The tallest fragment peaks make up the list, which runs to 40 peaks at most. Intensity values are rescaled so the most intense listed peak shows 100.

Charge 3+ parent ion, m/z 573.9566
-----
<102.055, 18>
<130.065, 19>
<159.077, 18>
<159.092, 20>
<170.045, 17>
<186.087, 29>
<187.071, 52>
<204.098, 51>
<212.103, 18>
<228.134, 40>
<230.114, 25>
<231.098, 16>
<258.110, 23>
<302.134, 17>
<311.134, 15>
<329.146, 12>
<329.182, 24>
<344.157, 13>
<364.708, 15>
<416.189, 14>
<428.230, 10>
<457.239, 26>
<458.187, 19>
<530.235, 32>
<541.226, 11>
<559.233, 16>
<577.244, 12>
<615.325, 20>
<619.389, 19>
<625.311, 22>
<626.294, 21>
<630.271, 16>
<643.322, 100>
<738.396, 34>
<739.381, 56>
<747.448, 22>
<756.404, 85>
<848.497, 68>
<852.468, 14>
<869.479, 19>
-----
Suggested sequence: INTQWLLTSGTTEANA [fairly confident, 90%]
Elemental formula: C74H118N20O27 | Calculated mass: 1718.8475 Da | Share of listed intensity explained: 74% | Bond coverage: 6 of 15 | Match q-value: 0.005 | Protein match: Streptavidin (P22629) | Location: 128-143 | Neutral mass: 1718.848 Da | Residues whose order the peaks leave open: I1-N2, L7-A14, N15-A16
Peak assignments:
b5 643.32
b6 756.40
b6-NH3 739.38
y2-NH3 187.07
y2 204.10
b2 228.13
b6-H2O 738.40
int. NTQW 530.24
y2-H2O 186.09
b4 457.24
int. TQ 230.11
b3 329.18
y3-NH3 258.11
b5-H2O 625.31
b5-NH3 626.29
immonium W 159.09
a5 615.33
int. GT 159.08
int. TQ-H2O 212.10
immonium E 102.06
int. TEA 302.13
int. TE 231.10
int. TQW 416.19
b7-NH3 852.47
int. NTQ 344.16
int. QWL 428.23

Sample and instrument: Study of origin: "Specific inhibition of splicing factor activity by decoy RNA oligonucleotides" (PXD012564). Material from Homo sapiens was analysed. Experimental condition: strain: HEK293; material: nuclear extract; extract: biotinylated RNA oligonucleotide pull-down. Digest: trypsin. Note that the instrument was Q Exactive. Fragment m/z values are singly charged equivalents where a charge could be assigned, and as recorded otherwise.